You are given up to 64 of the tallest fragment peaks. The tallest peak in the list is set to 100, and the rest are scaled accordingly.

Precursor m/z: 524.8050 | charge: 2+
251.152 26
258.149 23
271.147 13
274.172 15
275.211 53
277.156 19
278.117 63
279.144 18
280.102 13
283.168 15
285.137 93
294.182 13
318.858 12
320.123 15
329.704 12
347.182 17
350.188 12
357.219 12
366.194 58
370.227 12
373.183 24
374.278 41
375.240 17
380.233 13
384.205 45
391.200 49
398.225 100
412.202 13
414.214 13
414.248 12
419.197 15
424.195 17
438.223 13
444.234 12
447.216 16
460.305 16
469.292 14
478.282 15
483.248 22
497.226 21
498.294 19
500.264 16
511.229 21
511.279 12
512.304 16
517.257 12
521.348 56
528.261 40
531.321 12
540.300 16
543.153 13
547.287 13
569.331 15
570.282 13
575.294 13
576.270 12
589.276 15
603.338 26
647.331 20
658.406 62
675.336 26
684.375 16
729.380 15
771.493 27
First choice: NYLHFVKK - 0.98
Mods: none; Calculated monoisotopic mass: 1047.5866 Da; Intensity explained: 40%; Measured neutral mass: 1047.595 Da; Order not shown by the fragments: N1-Y2
Peak labels: y2 = 275.211, b2 = 278.117, y5(2+) = 329.704, b3-H2O = 373.183, y3 = 374.278, int FVK = 375.240, int HFV = 384.205, b3 = 391.200, int YLH = 414.214, a4 = 500.264, b4-NH3 = 511.229, int HFVK = 512.304, y4 = 521.348, b4 = 528.261, a5 = 647.331, y5 = 658.406, b5 = 675.336, y6 = 771.493

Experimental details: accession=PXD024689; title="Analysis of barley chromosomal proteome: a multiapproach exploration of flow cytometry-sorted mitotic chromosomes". Sampled organism(s): Hordeum vulgare. The study characterises the proteome of barley mitotic metaphase chromosomes purified by flow cytometric sorting, testing several nuclease-assisted protein extraction and peptide fractionation protocols. Enrichment of chromosomal proteins was assessed against the original root-tip homogenate and the chromosome-depleted fraction. Conditions of this sample: strain: Morex. The proteins had been digested by trypsin. Source instrument: maXis.